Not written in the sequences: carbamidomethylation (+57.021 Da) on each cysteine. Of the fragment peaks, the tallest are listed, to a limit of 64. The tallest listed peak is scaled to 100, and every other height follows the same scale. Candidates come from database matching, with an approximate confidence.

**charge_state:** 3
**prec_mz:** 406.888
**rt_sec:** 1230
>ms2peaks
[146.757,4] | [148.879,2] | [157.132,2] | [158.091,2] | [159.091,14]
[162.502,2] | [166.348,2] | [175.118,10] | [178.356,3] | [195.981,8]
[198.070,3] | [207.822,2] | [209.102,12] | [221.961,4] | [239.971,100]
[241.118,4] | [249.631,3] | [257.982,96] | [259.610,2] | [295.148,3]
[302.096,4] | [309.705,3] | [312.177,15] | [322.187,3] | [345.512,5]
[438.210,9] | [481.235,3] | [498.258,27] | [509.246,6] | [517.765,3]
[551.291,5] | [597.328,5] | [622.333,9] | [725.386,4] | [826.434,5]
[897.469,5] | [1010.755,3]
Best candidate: IAHATGAVWHR (prob. 0.99)
Observed mass: 1217.642 Da
Interpreted peaks:
- a2, 157.132
- y1-NH3, 158.091
- Imm-W, 159.091
- y1, 175.118
- y3-NH3 2+, 241.118
- y3 2+, 249.631
- y2-NH3, 295.148
- y2, 312.177
- b3, 322.187
- y9 3+, 345.512
- y3-NH3, 481.235
- y3, 498.258
- y9-NH3 2+, 509.246
- y9 2+, 517.765
- b6, 551.291
- y4, 597.328
- b7, 622.333
- y6, 725.386
- y7, 826.434
- y8, 897.469

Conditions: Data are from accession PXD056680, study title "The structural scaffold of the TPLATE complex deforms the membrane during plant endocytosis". Sampled organism(s): Arabidopsis thaliana. Purified TPLATE complex crosslinked with DSSO in solution, reduced, alkylated, Trypsin/LysC digested; nanoLC on 50 cm μPAC C18 column, Orbitrap Fusion Lumos data-dependent acquisition with stepped HCD. The digest was prepared with trypsin.